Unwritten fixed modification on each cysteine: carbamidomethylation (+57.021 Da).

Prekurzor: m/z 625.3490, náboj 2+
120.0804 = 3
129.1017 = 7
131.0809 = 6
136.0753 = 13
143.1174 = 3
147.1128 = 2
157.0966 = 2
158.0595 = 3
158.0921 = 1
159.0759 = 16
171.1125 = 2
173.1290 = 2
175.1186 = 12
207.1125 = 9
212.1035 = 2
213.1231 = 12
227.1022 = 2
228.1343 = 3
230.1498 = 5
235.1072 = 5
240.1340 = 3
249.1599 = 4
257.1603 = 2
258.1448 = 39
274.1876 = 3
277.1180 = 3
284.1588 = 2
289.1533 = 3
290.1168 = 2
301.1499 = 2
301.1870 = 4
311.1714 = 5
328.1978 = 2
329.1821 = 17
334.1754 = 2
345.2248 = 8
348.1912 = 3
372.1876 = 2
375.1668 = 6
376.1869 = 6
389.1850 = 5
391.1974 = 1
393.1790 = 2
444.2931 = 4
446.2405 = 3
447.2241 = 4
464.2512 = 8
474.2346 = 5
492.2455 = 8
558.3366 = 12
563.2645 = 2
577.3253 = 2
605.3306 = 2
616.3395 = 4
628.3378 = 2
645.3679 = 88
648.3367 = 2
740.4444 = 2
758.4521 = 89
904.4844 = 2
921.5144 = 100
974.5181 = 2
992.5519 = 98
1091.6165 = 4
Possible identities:
#1 TGVAYISNVAVR | secure, 99%
Modifications: none; Chemical formula: C55H92N16O17; Calculated mass: 1248.6826 Da; Intensity explained: 89%; Bond coverage: 10 of 11; Species: Pisum sativum; Neutral mass: 1248.683 Da; Order not fixed by the main ion series: T1-G2
Peak labels: y1 175.12, y2 274.19, y3 345.22, y4 444.29, y5 558.34, y6 645.37, y7 758.45, y8 921.51, y9 992.55, y10 1091.62, b2 159.08, b3 258.14, b4 329.18, b5 492.25, b6 605.33, y1-NH3 158.09, y2-NH3 257.16, y3-NH3 328.20, y6-NH3 628.34, y7-H2O 740.44, y8-NH3 904.48, b3-H2O 240.13, b4-H2O 311.17, b5-H2O 474.23, a2 131.08, a3 230.15, a4 301.19, a5 464.25, prec-H2O 2+ 616.34, internal-GV-CO 129.10, internal-VA-CO 143.12, internal-GV 157.10, internal-VA 171.11, internal-AY-CO 207.11, internal-GVA 228.13, internal-AY 235.11, internal-SNV 301.15, internal-VAY 334.18, internal-AYI 348.19, internal-SNVA 372.19, internal-GVAY 391.20, imm. Y 136.08

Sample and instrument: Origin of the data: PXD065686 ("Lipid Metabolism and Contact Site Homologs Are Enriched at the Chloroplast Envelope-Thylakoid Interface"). The material is from Lathyrus oleraceus. The study asks how lipids move from the chloroplast envelope to the thylakoid membrane, testing for direct membrane contacts. Pea chloroplast membranes were split into inner envelope and thylakoid fractions and then separated on continuous sucrose gradients. Serial gradient fractions were profiled by proteomics to find proteins enriched in an intermediate-density membrane population. Recorded for this sample: material: chloroplast membrane fraction; extract: sucrose gradient membrane fraction, in-gel tryptic digest. Protease: trypsin. The experiment used Orbitrap Eclipse as its mass spectrometer.